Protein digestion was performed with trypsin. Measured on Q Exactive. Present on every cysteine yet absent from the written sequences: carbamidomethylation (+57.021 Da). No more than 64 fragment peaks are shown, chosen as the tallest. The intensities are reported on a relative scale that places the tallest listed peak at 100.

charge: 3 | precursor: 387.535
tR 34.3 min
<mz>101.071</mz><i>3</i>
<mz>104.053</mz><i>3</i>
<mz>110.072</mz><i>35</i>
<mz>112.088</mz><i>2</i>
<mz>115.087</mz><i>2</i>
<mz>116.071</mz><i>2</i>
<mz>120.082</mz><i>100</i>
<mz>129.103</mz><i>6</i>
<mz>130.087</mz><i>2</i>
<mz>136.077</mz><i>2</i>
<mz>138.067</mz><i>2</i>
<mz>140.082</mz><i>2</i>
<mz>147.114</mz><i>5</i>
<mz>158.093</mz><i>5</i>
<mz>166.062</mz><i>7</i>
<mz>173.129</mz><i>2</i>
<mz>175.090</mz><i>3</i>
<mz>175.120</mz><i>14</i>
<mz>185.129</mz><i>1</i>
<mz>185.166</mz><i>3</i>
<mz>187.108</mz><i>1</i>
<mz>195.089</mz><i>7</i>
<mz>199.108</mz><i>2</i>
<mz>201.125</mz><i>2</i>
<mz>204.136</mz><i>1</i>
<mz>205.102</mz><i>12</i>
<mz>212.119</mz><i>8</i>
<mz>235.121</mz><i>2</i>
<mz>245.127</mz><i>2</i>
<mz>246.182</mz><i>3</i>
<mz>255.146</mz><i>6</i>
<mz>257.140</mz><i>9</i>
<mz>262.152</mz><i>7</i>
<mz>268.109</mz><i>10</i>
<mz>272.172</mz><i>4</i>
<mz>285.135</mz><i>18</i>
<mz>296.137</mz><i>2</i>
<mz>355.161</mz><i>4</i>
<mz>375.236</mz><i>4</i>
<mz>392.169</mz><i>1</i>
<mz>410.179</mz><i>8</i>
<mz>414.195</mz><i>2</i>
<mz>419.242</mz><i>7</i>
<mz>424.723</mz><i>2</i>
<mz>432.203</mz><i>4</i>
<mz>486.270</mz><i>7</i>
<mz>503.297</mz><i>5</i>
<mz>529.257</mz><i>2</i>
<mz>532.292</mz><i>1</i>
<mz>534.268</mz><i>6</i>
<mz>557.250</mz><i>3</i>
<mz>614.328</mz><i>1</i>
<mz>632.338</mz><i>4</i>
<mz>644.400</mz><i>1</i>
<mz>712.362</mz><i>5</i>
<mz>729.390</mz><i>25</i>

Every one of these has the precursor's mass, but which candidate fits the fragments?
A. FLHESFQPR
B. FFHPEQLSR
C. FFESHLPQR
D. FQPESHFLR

Chosen: B (FFHPEQLSR). Totals of matched b and y ions: 2 for A, 8 for B, 1 for C and 1 for D.

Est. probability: 0.90
Alternatives: FHFPEQLSR - 0.05
Fragment annotation, taking the likeliest candidate: 101.07: imm Q, 110.07: imm H, 112.09: imm R-NH3, 120.08: imm F, 158.09: y1-NH3, 173.13: int. LS-CO, 175.12: y1, 201.13: int. LS, 235.12: int. HP, 245.13: y2-NH3, 257.14: int. FH-CO, 262.15: y2, 285.14: int. FH, 355.16: int. PEQ, 375.24: y3, 414.20: b3-H2O, 424.72: y7-H2O++, 432.20: b3, 486.27: y4-NH3, 503.30: y4, 529.26: b4, 614.33: y5-H2O, 632.34: y5, 712.36: y6-NH3, 729.39: y6
Probably co-isolated: HGTNFADFPR (3+), giving 195.09: b2, 272.17: y2, 296.14: b3, 410.18: b4, 419.24: y3, 534.27: y4, 557.25: b5